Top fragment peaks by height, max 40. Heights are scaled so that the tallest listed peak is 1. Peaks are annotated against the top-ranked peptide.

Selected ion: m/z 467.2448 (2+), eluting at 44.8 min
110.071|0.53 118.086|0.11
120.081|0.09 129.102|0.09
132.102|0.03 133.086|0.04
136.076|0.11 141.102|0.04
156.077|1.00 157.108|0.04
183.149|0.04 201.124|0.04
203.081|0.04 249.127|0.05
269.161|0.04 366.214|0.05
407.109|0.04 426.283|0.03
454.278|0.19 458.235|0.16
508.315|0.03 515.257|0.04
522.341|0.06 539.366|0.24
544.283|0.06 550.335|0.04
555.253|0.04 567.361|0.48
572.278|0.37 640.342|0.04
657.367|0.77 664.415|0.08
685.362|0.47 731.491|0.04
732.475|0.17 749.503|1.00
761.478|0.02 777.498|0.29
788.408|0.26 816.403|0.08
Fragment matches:
118.086,y1
249.127,y2
458.235,b4
515.257,b5
544.283,a6
555.253,b6-17
572.278,b6
657.367,a7
685.362,b7
788.408,a8
816.403,b8
Top hit: RSVDGGLMV
Probability correct: 0.99
Mods: none
Calculated monoisotopic mass: 932.4750 Da
Error: +0.1 ppm
Source protein: Afadin (AFDN, P55196)

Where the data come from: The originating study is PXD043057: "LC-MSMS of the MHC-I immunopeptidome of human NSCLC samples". The analysed material came from Homo sapiens. Recorded for this sample: material: lung tumor tissue; clinical group: non-small cell lung carcinoma; extract: MHC class I immunoprecipitation (W6/32), eluted peptides. Take into account that no protease digestion was applied to these peptides. Mass spectrometer: orbitrap.